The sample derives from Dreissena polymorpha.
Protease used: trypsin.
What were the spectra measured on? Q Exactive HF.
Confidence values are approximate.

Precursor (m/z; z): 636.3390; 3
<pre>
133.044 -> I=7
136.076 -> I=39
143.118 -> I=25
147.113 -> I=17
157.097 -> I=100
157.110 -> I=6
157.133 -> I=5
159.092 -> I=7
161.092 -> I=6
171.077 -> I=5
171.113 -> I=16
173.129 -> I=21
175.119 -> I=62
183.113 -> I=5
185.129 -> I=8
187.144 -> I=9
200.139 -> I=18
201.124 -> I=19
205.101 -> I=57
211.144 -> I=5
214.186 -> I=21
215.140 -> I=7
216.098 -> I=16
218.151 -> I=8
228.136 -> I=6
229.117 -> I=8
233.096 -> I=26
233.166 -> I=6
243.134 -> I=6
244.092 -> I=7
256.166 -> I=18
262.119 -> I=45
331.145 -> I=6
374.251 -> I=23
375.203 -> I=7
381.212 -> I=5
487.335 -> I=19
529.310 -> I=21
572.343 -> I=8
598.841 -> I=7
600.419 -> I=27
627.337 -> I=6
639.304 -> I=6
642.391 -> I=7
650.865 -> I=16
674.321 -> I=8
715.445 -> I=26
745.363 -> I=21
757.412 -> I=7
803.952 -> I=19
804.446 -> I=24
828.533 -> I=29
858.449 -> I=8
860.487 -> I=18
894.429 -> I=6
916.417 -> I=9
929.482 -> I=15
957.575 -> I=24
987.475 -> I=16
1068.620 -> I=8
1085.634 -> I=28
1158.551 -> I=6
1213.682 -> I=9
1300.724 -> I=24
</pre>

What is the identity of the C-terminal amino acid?
Arginine, R.

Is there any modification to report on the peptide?
No, nothing to report.

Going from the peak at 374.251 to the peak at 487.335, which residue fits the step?
The gap amounts to 113.084; the matching residue is leucine or isoleucine (L/I) at residue mass 113.084.

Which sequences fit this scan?
TMFNLSQQELDIIAKR - 99%

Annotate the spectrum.
157.110  y_1-H2O+
175.119  y_1+
205.101  a_2+
233.096  b_2+
374.251  y_3+
375.203  internal FNL
487.335  y_4+
598.841  y_10-NH3++
600.419  y_5+
650.865  y_11++
715.445  y_6+
828.533  y_7+
957.575  y_8+
1085.634  y_9+
1213.682  y_10+
1300.724  y_11+

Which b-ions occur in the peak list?
b2.

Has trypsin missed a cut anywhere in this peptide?
No cut occurred after K15, so the count is 1.